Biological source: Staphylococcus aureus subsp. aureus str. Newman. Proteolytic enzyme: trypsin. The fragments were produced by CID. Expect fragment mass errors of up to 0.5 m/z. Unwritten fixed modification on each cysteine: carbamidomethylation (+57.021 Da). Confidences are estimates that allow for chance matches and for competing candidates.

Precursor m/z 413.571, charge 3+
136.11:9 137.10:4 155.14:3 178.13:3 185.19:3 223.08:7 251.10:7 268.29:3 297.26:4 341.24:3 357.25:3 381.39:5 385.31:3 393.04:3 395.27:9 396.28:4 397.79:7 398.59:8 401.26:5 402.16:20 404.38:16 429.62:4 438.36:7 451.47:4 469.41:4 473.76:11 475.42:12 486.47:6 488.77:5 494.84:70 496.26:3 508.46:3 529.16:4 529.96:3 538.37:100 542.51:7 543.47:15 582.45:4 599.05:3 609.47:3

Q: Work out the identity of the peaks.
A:
m/z 538.37: y9²⁺
m/z 494.84: y8²⁺
m/z 136.11: Y immonium
m/z 438.36: y7²⁺
m/z 223.08: a2
m/z 381.39: y3
m/z 268.29: y2
m/z 496.26: y4
m/z 155.14: y1

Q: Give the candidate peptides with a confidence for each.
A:
  YSLK[+8.0142]ENDLIK[+8.0142] - 0.99

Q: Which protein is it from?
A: Uncharacterized protein (NWMN_1552, A0A0H3K8W7), residues 66 to 75.

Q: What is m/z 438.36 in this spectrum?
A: At m/z 438.36: y7²⁺, corresponding to the last 7 residues (KENDLIK), charge 2+.

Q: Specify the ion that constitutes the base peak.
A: m/z: 538.37 | Ion: y9²⁺ | Description: the last 9 residues (SLKENDLIK), charge 2+